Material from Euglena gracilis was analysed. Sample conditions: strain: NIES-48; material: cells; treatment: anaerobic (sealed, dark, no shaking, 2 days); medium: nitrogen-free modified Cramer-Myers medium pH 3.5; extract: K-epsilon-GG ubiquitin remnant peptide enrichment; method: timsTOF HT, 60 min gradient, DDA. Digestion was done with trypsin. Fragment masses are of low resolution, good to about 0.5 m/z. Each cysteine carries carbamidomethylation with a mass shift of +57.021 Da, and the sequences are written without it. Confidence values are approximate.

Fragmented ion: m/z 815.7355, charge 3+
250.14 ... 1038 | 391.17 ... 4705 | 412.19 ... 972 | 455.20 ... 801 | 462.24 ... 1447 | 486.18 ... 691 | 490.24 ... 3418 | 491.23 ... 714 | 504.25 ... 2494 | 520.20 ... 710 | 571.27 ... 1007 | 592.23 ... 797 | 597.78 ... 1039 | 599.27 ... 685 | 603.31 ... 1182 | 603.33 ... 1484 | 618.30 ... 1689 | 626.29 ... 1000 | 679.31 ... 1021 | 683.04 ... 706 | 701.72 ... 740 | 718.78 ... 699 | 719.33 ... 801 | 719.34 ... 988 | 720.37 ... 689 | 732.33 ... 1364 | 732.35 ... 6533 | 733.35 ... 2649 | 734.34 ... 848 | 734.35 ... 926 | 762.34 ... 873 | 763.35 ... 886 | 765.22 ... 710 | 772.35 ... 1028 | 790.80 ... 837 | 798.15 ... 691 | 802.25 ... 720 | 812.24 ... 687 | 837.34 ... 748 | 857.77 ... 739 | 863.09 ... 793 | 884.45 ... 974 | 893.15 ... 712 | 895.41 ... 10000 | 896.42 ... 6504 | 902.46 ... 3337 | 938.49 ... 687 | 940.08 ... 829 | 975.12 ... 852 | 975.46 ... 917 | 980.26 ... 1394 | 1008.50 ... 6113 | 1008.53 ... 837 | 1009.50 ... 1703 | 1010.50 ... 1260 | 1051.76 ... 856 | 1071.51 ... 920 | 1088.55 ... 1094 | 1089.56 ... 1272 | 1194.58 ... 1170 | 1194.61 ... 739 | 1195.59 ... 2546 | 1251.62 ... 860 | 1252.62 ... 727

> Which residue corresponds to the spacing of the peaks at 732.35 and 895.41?
Spacing 163.06 -> tyrosine (Y), residue mass 163.06.

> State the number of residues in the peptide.
The peptide has 19 residues.

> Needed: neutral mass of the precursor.
2444.185 Da, found by subtracting 1.00728 from the m/z and multiplying the difference by 3.

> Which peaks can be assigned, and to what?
{"504.25": "y4", "618.30": "y5", "732.35": "y6", "895.41": "y7", "1008.50": "y8", "1194.58": "y9", "597.78": "y9(2+)", "679.31": "y10(2+)", "772.35": "y11(2+)", "490.24": "b4", "603.33": "b5", "902.46": "b8", "1088.55": "b9", "1251.62": "b10", "626.29": "b10(2+)", "719.34": "b11(2+)", "486.18": "y4-18", "763.35": "y11-18(2+)", "1071.51": "b9-17", "462.24": "a4", "391.17": "y3 or b3", "884.45": "b8-18 or y13-18(2+)", "491.23": "b4 isotope", "733.35": "y6 isotope", "896.42": "y7 isotope", "1252.62": "b10 isotope"}

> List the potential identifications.
YINVIGNQWYWIYNNIESR [very strong, 99%]

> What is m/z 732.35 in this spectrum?
m/z: 732.35 | Ion: y6 | Description: the last 6 residues (NNIESR), charge 1+

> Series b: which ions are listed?
b4, b5, b8, b9, b10 and b11.

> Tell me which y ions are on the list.
y4, y5, y6, y7, y8, y9, y10 and y11.

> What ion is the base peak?
The annotation at m/z 895.41 is y7, which stands for the last 7 residues (YNNIESR), charge 1+.